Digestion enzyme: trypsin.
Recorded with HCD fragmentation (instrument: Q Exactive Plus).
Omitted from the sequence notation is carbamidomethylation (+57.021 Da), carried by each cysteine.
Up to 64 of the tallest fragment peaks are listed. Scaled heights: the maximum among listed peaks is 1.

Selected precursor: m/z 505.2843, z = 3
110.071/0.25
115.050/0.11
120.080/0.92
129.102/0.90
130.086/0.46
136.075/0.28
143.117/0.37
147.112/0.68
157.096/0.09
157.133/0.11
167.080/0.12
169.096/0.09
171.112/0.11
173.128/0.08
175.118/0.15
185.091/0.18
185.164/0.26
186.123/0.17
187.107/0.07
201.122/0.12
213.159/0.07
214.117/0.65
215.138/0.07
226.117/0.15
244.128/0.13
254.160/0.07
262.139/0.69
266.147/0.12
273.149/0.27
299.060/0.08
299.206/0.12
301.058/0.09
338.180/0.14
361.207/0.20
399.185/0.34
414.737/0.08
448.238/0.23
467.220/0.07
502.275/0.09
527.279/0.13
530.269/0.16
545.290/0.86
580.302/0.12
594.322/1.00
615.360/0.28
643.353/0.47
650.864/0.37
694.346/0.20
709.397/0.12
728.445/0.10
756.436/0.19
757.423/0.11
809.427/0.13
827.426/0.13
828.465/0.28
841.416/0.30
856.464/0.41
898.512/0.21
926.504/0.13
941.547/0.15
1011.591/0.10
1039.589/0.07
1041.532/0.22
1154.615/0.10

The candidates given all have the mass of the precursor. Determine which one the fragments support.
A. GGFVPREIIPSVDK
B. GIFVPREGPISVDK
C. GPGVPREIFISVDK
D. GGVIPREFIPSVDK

Option D: GGVIPREFIPSVDK.

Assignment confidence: very strong
Assignments:
- y10++, 594.322
- imm. F, 120.080
- y1-H2O+, 129.102
- y5+, 545.290
- y2+, 262.139
- y1+, 147.112
- b3+, 214.117
- int. PREFI, 643.353
- y1-NH3+, 130.086
- b8+, 856.464
- y11++, 650.864
- int. PSVD, 399.185
- a8+, 828.465
- y5++, 273.149
- int. VI-CO, 185.164
- y4+, 448.238
- y3+, 361.207
- int. PS, 185.091
- a3+, 186.123
- int. PREF, 530.269
- y2-H2O+, 244.128
- y5-H2O+, 527.279
- int. PS-H2O, 167.080
- b7+, 709.397
- p++, 757.423
- b2+, 115.050
- int. SV-H2O, 169.096
- int. GV, 157.096
- int. SV, 187.107
- int. VI, 213.159
- int. PR, 254.160